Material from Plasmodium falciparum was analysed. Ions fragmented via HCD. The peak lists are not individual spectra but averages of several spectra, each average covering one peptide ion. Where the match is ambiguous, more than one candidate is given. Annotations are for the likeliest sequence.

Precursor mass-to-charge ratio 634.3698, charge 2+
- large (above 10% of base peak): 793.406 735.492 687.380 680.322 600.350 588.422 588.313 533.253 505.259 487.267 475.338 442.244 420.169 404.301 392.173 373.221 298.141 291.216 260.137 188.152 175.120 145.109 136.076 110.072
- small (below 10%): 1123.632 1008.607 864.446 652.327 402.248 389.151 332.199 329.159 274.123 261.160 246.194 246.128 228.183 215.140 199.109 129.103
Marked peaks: [(291.216, "y1"), (404.301, "y2"), (475.338, "y3"), (588.422, "y4"), (735.492, "y5"), (1008.607, "y7"), (260.137, "b1"), (420.169, "b2"), (533.253, "b3"), (680.322, "b4"), (793.406, "b5"), (864.446, "b6"), (392.173, "a2"), (505.259, "a3"), (652.327, "a4"), (246.128, "C[Carbamidomethyl]I-CO internal"), (261.160, "IF internal"), (274.123, "C[Carbamidomethyl]I internal"), (332.199, "FLA internal"), (145.109, "cleaved tag")]
Match: [iTRAQ4plex]-DC[Carbamidomethyl]IFLALK[iTRAQ4plex] (near certain)
PTMs: an iTRAQ 4-plex tag on the N-terminus, carbamidomethylation on C2 and an iTRAQ 4-plex tag on K8; Chemical formula: C53[13C]6H98N12[15N]2O14S; Theoretical neutral mass: 1266.7250 Da; Bond coverage: 7 of 7; Residues whose order the peaks leave open: none